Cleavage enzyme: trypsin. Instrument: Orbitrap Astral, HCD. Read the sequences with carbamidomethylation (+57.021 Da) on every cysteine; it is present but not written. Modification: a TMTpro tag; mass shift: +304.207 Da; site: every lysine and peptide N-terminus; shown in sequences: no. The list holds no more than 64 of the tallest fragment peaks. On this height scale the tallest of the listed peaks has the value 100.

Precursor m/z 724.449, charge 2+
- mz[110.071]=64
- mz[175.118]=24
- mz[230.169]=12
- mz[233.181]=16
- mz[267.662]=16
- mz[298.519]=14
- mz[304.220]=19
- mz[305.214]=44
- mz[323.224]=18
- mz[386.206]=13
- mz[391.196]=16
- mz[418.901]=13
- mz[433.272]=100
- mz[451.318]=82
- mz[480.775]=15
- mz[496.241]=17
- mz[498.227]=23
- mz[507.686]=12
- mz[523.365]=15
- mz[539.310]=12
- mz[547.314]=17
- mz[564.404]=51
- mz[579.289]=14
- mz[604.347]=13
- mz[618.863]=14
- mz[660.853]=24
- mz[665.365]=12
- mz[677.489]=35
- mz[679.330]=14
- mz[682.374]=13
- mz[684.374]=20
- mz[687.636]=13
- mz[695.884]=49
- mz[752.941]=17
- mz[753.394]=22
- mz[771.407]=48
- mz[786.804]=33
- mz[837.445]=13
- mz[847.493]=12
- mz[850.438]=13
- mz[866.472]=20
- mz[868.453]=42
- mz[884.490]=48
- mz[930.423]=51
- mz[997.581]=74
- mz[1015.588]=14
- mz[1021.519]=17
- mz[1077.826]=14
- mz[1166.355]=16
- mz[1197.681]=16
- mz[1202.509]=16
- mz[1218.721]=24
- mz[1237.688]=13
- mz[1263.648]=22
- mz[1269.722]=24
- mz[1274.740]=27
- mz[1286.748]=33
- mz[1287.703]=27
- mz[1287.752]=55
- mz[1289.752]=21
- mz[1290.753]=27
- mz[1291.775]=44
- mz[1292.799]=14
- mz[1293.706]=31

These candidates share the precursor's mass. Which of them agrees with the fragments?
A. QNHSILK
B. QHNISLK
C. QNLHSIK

Chosen: A (QNHSILK). Matching the b and y ions to the spectrum gives 10 for A, 6 for B and 6 for C.

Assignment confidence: 0.99
Ions assigned:
* 110.071 = Imm-H
* 305.214 = intact tag
* 386.206 = b4^2+
* 433.272 = b1
* 451.318 = y1
* 547.314 = b2
* 564.404 = y2
* 677.489 = y3
* 684.374 = b3
* 753.394 = b4-H2O
* 771.407 = b4
* 866.472 = b5-H2O
* 884.490 = b5
* 997.581 = b6